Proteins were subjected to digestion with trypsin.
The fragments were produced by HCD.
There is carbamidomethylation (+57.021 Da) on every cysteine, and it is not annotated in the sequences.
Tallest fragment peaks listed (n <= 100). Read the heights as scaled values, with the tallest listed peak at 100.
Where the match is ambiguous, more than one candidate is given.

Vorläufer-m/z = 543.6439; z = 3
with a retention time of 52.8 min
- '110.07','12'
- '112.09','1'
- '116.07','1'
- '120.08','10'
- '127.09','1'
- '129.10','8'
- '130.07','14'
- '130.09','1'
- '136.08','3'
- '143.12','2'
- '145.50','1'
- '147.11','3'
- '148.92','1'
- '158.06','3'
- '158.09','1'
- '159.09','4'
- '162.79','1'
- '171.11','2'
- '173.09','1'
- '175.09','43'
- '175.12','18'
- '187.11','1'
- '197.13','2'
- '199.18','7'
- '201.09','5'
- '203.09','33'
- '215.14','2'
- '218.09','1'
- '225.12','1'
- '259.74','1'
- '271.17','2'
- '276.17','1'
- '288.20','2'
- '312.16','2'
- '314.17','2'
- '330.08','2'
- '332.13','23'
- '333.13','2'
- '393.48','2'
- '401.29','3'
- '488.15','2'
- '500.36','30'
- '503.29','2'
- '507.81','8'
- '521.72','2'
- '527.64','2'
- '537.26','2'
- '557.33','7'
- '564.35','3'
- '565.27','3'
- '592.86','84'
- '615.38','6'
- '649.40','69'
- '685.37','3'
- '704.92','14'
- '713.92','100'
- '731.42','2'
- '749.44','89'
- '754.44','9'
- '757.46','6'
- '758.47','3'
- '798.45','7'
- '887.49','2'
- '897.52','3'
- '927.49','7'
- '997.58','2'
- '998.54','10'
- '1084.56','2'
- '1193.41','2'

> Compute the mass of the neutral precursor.
Neutral mass = 3 × (m/z − 1.00728) = 1627.910 Da.

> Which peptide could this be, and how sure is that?
* MAELGLTRAADVLLR (confidence 99%)

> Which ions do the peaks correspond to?
  713.92 y13 2+
  749.44 y14 2+
  592.86 y11 2+
  649.40 y12 2+
  175.09 a2
  203.09 b2
  500.36 y4
  332.13 b3
  175.12 y1
  704.92 y13-H2O 2+
  507.81 y9 2+
  757.46 y7
  615.38 y5
  201.09 internal AE
  564.35 y10 2+
  401.29 y3
  215.14 internal LT
  997.58 y9-NH3
  288.20 y2
  197.13 internal LT-H2O
  271.17 y2-NH3
  314.17 internal AEL
  171.11 internal LG
  143.12 internal LG-CO
  173.09 internal AE-CO
  158.09 y1-NH3
  112.09 Imm-R-NH3

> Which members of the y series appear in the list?
y1, y2, y3, y4, y5, y7, y9, y10, y11, y12, y13 and y14.

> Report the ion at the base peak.
m/z 713.92 is y13 2+: the last 13 residues (ELGLTRAADVLLR), charge 2+.

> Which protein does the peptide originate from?
Ankyrin repeat and SOCS box protein 6 (ASB6, Q9NWX5), residues 76 to 90.

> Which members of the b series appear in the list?
b2 and b3.